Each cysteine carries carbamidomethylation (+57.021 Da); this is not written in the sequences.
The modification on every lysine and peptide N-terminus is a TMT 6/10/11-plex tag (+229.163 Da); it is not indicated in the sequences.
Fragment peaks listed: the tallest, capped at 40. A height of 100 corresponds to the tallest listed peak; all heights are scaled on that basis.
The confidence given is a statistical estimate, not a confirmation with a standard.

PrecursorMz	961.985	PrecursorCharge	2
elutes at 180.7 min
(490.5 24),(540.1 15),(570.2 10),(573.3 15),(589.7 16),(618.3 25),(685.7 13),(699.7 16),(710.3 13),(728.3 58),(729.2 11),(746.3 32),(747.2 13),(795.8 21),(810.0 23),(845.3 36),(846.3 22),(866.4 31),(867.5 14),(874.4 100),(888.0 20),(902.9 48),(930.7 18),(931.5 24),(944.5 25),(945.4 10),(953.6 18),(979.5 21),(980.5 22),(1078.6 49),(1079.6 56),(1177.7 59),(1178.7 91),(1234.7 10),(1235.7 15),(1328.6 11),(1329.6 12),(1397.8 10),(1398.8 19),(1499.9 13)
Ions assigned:
  746.3 y7
  845.3 y8
  944.5 y9
  573.3 b3
  710.3 b4
  866.4 b6
  979.5 b7
  1078.6 b8
  1177.7 b9
  1234.7 b10
  1397.8 b11
  728.3 y7-H2O or b12++
  747.2 y7 isotope
  846.3 y8 isotope
  867.5 b6 isotope
  945.4 y9 isotope
Proposed peptide: DLDHGVLVVGYGYEGT (prob. 99%)
PTMs: only the fixed ones; Molecular formula: C84[13C]4H132N19[15N]O28; Share of listed intensity explained: 40%; Backbone bonds with an ion: 8 of 15; Protein: Procathepsin L (Ctsl, P07154); Protein positions: 273-288; Taxon: Rattus norvegicus; Measured neutral mass: 1921.955 Da; Termini: one end was not made by the enzyme

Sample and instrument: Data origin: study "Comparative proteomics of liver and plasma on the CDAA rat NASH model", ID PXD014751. organism=Rattus norvegicus. Recorded for this sample: strain: Han Wistar (RjHan:WI); time: 12 weeks on diet; diet: CDAA and CSAA animals mixed in one TMT plex. Protease for the digest: trypsin. For these measurements the instrument was Orbitrap Fusion Lumos and fragmentation was done by CID. Fragment masses are of low resolution, good to about 0.5 m/z.